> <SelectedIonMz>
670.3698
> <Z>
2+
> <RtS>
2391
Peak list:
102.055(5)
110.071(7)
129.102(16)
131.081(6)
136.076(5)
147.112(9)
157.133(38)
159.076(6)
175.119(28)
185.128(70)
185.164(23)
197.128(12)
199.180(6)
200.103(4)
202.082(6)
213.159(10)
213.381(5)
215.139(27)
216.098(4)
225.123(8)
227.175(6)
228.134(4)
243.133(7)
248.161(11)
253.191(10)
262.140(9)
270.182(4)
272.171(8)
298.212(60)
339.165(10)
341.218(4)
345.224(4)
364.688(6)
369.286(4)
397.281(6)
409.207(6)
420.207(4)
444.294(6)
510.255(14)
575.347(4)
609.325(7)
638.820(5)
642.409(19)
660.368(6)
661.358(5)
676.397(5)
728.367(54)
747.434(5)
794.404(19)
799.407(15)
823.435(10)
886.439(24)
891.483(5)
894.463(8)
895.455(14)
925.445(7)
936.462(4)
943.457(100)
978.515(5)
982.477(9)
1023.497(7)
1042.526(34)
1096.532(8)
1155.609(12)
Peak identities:
175.119	y_1
728.367	y_6
364.688	y_6(2+)
799.407	y_7
886.439	y_8
943.457	y_9
1042.526	y_10
1155.609	y_11
185.128	b_2
298.212	b_3
397.281	b_4
925.445	y_9-H2O
157.133	a_2
369.286	a_4
661.358	precursor-H2O(2+)
131.081	internal-SA-CO
159.076	internal-SA
185.164	internal-LV-CO
199.180	internal-IL-CO
213.159	internal-LV
216.098	internal-GSA
227.175	internal-IL
228.134	internal-NL
270.182	internal-LVG
Ranked matches:
* AILVGSAPNNLDR (confidence 99%)
Modified residues: none
Monoisotopic mass: 1338.7256 Da
Share of listed intensity explained: 61%
Backbone bonds with an ion: 7 of 12
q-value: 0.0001
Neutral mass: 1338.725 Da
Likely co-fragmented peptide: AAGVNITSGGGM(ox)SGSATSVTIR, charge 3, m/z 670.67; its peaks: b_3 200.103, y_5 575.347, y_6 676.397, y_7 747.434, y_9 891.483, y_10 978.515

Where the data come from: The analysed material came from Maribacter sp. MAR_2009_72. The sample: strain: MAR_2009_72 (DSM 29384); material: cells; medium: HaHa_100V with 0.3 g/L casamino acids; treatment: galactose; dose: 2 g/L; time: harvest at OD600 0.25. Enzyme: trypsin. Setup: Q Exactive HF, HCD.